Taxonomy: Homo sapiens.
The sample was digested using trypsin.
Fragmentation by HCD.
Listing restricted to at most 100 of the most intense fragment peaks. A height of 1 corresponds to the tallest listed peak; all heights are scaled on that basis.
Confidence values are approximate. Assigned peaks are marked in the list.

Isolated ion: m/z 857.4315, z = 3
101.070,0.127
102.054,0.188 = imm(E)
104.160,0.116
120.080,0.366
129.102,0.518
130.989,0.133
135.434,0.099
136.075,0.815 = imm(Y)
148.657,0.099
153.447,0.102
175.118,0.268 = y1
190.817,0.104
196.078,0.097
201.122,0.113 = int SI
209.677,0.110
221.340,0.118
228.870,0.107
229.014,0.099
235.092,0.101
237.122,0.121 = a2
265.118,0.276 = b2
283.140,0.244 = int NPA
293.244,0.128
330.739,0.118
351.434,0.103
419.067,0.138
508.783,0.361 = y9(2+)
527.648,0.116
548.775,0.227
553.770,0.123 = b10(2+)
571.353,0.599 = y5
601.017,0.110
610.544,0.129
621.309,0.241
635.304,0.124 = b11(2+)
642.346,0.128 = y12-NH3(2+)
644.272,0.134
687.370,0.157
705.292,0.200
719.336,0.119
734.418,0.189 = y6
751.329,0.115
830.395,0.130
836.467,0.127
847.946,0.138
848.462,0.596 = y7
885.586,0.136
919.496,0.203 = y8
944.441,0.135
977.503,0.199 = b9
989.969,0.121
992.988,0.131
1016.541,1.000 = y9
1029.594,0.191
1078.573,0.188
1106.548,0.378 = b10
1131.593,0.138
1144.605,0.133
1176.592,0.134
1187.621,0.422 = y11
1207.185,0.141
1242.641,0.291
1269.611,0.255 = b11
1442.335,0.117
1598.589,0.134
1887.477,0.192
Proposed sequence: YTADGKEVLEYLGNPANYPVSIR at M+1 - probable, 90%
Mods: none
Chemical formula: C116H177N29O37
Intensity explained: 49%
Bonds covered: 11 of 22
Organism: Homo sapiens
Residues whose order the peaks leave open: Y1-T2, A3-L9, G13-N14, P19-I22